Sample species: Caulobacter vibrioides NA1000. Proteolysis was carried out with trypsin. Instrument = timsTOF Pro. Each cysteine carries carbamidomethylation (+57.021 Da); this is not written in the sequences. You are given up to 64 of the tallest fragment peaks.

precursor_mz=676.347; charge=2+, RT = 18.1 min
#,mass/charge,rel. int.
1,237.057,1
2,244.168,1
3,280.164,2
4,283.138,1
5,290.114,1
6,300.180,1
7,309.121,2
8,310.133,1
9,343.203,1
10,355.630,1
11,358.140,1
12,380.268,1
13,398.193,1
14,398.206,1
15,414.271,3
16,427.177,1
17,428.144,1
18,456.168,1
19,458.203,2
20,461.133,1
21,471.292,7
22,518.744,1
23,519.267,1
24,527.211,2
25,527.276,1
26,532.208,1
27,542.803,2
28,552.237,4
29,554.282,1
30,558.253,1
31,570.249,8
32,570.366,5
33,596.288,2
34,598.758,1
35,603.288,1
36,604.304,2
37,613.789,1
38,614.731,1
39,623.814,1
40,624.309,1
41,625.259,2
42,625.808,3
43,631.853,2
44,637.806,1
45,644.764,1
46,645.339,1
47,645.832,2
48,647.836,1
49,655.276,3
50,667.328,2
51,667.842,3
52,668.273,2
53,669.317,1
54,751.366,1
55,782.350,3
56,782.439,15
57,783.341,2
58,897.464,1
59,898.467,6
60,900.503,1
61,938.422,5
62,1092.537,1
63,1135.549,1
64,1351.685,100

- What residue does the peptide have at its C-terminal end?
  Lysine (K)

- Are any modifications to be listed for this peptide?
  The answer is yes: deamidation on N3.

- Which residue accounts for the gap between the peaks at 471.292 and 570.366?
  Spacing 99.074 -> valine (V), residue mass 99.068.

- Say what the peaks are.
  414.271 is y4; 471.292 is y5 +G; 570.366 is y6 +V; 343.203 is y7++ +D; 782.439 is y8 +P; 897.464 is y9 +D; 647.836 is y13++; 570.249 is b6; 938.422 is b10; 603.288 is b13++ +PVA; 309.121 is b4-H2O; 552.237 is b6-H2O; 667.842 is parent-NH3++; 1351.685 is parent; 398.206 is int. PN(deam)GK

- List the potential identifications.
  GPN(deam)GKDPDVGPVAK
Confidence: 85%
Other possibilities: something else, probability 15%